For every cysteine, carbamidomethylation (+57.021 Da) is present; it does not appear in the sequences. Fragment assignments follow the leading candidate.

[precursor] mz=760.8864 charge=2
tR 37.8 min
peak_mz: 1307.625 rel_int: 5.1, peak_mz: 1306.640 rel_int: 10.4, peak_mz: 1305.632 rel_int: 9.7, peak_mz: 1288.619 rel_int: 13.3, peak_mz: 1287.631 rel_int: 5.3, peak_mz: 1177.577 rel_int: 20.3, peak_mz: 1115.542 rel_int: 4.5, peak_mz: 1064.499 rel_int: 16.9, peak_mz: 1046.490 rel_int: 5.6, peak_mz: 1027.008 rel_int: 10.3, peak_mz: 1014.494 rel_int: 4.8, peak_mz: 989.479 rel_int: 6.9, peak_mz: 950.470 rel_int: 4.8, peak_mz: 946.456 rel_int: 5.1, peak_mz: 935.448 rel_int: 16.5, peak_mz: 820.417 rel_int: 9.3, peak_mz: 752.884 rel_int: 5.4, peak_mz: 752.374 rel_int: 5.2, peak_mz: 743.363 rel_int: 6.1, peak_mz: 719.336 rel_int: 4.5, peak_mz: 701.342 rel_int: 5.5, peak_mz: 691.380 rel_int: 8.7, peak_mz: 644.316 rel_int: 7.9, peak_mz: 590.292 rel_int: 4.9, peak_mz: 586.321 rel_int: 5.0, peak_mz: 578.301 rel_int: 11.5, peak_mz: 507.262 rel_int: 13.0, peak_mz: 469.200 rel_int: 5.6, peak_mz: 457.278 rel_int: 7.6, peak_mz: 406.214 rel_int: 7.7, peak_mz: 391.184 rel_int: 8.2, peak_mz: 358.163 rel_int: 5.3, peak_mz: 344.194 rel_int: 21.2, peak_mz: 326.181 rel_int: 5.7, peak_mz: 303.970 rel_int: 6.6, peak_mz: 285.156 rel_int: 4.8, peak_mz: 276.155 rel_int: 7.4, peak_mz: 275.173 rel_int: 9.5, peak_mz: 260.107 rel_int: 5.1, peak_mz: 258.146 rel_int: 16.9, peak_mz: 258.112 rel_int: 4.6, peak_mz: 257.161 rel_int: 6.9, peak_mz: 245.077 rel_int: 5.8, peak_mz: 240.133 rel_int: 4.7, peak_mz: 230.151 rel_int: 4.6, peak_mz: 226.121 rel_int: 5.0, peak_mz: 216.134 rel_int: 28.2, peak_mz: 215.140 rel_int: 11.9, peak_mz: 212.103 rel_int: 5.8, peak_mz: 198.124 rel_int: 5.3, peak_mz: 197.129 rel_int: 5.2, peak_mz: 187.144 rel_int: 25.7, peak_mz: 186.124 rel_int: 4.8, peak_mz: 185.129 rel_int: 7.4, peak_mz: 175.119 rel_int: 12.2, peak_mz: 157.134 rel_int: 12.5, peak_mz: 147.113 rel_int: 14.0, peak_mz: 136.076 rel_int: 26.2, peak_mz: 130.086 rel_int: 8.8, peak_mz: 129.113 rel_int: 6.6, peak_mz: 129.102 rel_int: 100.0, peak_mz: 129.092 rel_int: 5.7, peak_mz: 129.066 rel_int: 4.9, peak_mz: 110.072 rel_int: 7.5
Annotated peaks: 129.102 [y1-H2O]; 130.086 [y1-NH3]; 147.113 [y1]; 157.134 [int LA-CO]; 185.129 [int LA]; 198.124 [b2-H2O]; 216.134 [b2]; 245.077 [int ED]; 257.161 [y2-H2O]; 258.146 [y2-NH3]; 260.107 [int MQ]; 275.173 [y2]; 326.181 [b3-H2O]; 344.194 [b3]; 358.163 [int LED]; 406.214 [y3]; 457.278 [b4]; 507.262 [y4]; 578.301 [y5]; 586.321 [b5]; 644.316 [y11-H2O 2+]; 691.380 [y6]; 701.342 [b6]; 752.374 [parent-NH3 2+]; 820.417 [y7]; 935.448 [y8]; 1014.494 [b9]; 1046.490 [y9-H2O]; 1064.499 [y9]; 1115.542 [b10]; 1177.577 [y10]; 1287.631 [y11-H2O]; 1288.619 [y11-NH3]; 1305.632 [y11]; 1306.640 [y11 isotope]
Rank 1: SKQLEDELATMQK
Match confidence: 0.99
Close rivals: n/a
Molecular formula: C63H109N17O24S; Calculated mass: 1519.7552 Da; Mass error: +2.0 ppm; Bond coverage: 11 of 12; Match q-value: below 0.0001; Protein: Tropomyosin alpha-3 chain (Tpm3, P21107); Taxon: Mus musculus

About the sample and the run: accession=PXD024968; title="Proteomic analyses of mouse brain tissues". The biological material was derived from Mus musculus. Proteins were subjected to digestion with trypsin. Instrument: Q Exactive HF, HCD.